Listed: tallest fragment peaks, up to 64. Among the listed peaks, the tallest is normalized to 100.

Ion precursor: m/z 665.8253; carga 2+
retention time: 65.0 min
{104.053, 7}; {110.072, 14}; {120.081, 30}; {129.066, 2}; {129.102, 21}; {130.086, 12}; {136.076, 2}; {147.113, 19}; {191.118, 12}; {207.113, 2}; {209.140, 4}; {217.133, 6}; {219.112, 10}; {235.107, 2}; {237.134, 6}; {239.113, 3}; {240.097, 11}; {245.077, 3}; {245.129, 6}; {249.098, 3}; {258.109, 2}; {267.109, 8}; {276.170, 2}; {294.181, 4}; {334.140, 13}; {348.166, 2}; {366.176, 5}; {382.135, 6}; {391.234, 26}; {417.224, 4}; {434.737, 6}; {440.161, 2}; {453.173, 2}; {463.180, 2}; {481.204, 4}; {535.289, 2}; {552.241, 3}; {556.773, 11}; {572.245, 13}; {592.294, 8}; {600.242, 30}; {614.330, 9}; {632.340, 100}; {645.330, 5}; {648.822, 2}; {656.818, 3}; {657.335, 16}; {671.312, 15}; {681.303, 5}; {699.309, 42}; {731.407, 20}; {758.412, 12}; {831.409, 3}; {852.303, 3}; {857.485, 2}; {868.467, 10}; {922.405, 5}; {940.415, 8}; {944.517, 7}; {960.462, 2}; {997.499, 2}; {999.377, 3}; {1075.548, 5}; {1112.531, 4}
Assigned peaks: [(147.113, "y1 +K"), (294.181, "y2 +F"), (391.234, "y3 +P"), (535.289, "y5 +GS"), (632.340, "y6 +P"), (731.407, "y7 +V"), (868.467, "y8 +H"), (434.737, "y8 2+"), (1112.531, "y10 +DE"), (556.773, "y10 2+"), (592.294, "y11 2+ +A"), (219.112, "b2 +FA"), (334.140, "b3 +D"), (463.180, "b4 +E"), (600.242, "b5 +H"), (699.309, "b6 +V"), (940.415, "b9 +PGS"), (129.102, "y1-H2O"), (130.086, "y1-NH3"), (276.170, "y2-H2O"), (614.330, "y6-H2O"), (681.303, "b6-H2O"), (922.405, "b9-H2O"), (191.118, "a2"), (572.245, "a5"), (671.312, "a6"), (656.818, "p-H2O 2+"), (209.140, "int(HV-CO)"), (217.133, "int(PF-CO)"), (237.134, "int(HV)"), (239.113, "int(EH-CO)"), (245.077, "int(DE)"), (245.129, "int(PF)"), (249.098, "int(EH-H2O)"), (267.109, "int(EH)"), (348.166, "int(EHV-H2O)"), (366.176, "int(EHV)"), (382.135, "int(DEH)"), (453.173, "int(ADEH)"), (481.204, "int(DEHV)"), (110.072, "H immonium"), (120.081, "F immonium")]
Best match: FADEHVPGSPFK
Assignment confidence: 99%
Next best: none
Calculated monoisotopic mass: 1329.6354 Da | Precursor mass error: +0.5 ppm | Intensity explained: 84% | Bond coverage: 10 of 11 | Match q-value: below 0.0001 | Order not shown by the fragments: G8-S9

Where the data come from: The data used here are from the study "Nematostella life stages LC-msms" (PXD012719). Sample: Nematostella vectensis. Proteins were proteolysed with trypsin. Which instrument and fragmentation? Q Exactive and HCD.